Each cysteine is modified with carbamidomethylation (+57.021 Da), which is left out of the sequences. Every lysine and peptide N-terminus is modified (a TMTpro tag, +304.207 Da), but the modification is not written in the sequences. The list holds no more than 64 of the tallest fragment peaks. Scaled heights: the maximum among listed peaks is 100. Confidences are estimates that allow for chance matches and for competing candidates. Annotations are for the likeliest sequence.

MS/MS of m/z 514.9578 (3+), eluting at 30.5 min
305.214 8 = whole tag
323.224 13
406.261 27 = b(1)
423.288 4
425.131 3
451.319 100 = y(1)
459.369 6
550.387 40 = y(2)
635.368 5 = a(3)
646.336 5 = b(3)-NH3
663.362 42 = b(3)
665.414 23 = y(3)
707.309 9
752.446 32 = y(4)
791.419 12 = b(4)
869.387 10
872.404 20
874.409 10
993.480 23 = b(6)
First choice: TQEQSDVK - confident
Modifications: only the fixed ones
Intensity explained: 81%
Bonds covered: 6 of 7
Protein: Zinc transporter ZIP10 (SLC39A10, Q9ULF5)
Residues: 220-227
Taxon: Homo sapiens

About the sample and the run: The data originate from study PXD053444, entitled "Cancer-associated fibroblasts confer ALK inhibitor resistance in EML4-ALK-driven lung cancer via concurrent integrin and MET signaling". This one is from Homo sapiens. Experimental condition: run type: fraction series; extract: whole proteome (no phospho-enrichment); tmt channels: vehicle (DMSO) or ALK inhibitor (AL1), monoculture or coculture with fibroblasts, 4 replicates each; fraction: 08. Proteolytic enzyme: trypsin. Instrument for these spectra: Q Exactive.